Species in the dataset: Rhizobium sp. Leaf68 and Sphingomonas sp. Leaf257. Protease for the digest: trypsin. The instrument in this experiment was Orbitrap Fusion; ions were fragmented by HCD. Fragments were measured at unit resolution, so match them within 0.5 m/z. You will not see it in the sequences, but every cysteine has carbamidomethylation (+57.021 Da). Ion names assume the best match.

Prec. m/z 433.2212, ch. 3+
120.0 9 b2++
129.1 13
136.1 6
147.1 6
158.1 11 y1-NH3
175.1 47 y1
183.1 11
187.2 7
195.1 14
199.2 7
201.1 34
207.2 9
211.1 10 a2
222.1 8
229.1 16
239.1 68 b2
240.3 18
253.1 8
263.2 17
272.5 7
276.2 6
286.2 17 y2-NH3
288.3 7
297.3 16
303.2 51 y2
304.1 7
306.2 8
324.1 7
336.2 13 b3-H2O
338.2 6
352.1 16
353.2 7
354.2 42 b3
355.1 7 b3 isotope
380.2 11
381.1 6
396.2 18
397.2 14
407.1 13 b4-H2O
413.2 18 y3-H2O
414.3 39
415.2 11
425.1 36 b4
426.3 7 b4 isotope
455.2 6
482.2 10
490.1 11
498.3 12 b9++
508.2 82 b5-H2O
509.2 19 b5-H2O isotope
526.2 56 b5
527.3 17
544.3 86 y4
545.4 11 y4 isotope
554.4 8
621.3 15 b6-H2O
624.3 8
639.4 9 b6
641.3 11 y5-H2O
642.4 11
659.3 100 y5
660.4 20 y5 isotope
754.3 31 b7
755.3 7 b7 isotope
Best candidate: THDATIDLQQR
Conf.: confident, 99%
Other possibilities: none in contention
Calculated monoisotopic mass: 1296.6422 Da; Precursor mass error: -0.4 ppm; Matched intensity: 65%; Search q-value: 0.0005; Order not fixed by the main ion series: T1-H2, L8-Q9